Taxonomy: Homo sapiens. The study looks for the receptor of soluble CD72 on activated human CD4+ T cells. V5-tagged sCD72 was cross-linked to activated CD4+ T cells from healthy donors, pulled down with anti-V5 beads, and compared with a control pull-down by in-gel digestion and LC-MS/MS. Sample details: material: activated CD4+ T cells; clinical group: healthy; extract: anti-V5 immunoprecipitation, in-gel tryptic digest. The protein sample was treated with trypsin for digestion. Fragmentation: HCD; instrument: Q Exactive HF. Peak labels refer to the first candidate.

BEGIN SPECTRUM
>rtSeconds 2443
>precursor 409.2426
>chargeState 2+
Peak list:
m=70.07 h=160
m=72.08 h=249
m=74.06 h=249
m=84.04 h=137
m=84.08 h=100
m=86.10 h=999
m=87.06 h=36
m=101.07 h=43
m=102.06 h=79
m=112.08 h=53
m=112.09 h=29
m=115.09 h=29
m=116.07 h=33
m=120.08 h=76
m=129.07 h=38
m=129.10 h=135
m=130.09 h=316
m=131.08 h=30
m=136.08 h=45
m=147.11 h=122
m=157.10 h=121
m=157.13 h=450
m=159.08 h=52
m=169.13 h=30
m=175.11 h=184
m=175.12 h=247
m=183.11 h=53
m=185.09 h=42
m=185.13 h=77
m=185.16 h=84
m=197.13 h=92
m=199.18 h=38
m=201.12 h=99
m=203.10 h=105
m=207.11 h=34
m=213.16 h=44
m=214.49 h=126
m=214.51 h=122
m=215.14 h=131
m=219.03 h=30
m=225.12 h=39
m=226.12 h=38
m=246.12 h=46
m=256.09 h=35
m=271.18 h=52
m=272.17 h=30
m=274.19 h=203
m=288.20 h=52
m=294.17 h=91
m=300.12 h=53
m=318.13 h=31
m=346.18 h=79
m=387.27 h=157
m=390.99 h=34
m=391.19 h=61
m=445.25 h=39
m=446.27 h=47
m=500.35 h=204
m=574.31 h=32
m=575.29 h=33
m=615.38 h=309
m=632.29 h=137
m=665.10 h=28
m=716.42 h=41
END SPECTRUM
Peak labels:
| m/z | ion |
|---|---|
| 175.12 | y1 |
| 288.20 | y2 |
| 387.27 | y3 |
| 500.35 | y4 |
| 615.38 | y5 |
| 716.42 | y6 |
| 203.10 | b2 |
| 318.13 | b3 |
| 271.18 | y2-NH3 |
| 185.09 | b2-H2O |
| 300.12 | b3-H2O |
| 74.06 | a1 |
| 175.11 | a2 |
| 185.16 | IV-CO internal |
| 213.16 | IV internal |
| 72.08 | V immonium |
| 86.10 | L/I immonium |
| 112.09 | R-NH3 immonium |
Candidates:
* TTDIVIR (99%)
Mods: none; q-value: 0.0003; From protein: (E3-independent) E2 ubiquitin-conjugating enzyme (UBE2O, Q9C0C9); Observed mass: 816.471 Da; Residues whose order the peaks leave open: none